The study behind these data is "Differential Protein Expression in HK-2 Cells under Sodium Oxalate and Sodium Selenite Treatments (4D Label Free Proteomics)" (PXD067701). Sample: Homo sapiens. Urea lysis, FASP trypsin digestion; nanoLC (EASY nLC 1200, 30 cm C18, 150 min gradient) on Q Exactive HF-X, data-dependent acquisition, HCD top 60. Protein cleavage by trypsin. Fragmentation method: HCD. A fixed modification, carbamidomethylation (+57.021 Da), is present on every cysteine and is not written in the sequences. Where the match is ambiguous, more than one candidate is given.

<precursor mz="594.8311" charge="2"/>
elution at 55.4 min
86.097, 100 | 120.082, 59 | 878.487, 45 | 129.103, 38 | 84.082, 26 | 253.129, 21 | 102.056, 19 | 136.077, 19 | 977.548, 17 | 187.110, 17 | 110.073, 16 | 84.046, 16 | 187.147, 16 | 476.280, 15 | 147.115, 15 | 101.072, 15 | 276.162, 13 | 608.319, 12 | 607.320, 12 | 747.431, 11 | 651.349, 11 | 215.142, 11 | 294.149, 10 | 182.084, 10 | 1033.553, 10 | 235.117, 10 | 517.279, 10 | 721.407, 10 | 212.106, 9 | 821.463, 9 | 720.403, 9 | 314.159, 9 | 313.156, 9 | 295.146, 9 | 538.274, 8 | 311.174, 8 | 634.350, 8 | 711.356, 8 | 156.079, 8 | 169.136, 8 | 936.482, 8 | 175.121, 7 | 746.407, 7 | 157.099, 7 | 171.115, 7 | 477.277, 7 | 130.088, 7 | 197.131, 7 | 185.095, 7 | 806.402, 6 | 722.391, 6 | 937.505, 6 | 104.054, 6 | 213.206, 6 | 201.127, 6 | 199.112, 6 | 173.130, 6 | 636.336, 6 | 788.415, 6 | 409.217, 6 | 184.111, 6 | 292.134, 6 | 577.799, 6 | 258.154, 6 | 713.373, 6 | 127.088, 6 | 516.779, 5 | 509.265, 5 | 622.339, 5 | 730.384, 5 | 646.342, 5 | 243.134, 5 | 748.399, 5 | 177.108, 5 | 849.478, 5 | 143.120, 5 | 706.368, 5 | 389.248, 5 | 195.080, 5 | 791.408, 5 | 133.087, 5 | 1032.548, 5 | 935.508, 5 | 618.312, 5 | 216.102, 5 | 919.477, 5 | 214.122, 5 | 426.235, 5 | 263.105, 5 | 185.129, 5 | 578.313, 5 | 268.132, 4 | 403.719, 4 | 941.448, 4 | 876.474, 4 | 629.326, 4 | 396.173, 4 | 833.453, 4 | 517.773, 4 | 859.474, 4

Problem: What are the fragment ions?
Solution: 175.12 = y1 +R, 409.22 = y3 +YA, 538.27 = y4 +E, 651.35 = y5 +L, 821.46 = y7 +GL, 878.49 = y8 +G, 977.55 = y9 +V, 212.11 = b2 +NP, 311.17 = b3 +V, 195.08 = b2-NH3, 294.15 = b3-NH3, 634.35 = b7-NH3, 184.11 = a2, 214.12 = int VGG, 84.05 = imm E-H2O, 86.10 = imm L/I, 102.06 = imm E, 136.08 = imm Y

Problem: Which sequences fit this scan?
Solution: NPVGGLLEYAR [99%]

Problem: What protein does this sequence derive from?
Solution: Double-stranded RNA-specific adenosine deaminase (ADAR, P55265), residues 726 to 736.